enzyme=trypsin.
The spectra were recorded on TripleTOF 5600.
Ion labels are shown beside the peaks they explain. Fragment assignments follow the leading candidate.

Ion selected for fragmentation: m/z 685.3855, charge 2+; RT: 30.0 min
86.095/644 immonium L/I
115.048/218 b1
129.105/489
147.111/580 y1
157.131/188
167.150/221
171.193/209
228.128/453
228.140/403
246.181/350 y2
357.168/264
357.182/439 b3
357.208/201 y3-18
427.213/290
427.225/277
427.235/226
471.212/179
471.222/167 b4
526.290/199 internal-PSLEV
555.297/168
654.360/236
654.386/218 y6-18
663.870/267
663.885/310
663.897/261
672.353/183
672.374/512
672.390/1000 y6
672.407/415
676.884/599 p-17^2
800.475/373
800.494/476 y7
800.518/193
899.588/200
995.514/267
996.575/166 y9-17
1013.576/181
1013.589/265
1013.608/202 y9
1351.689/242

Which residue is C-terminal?
K (lysine).

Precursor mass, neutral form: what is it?
1368.756 Da, obtained as 2 × (m/z − 1.00728).

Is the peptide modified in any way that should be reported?
The answer is yes: carbamylation on the N-terminus.

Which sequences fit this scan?
#1 [+43.0058]-ALENVKPSLEVK (fairly high)

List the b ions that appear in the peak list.
b1, b3 and b4.

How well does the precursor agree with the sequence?
Calculated m/z: 685.3879; error: -3.5 ppm.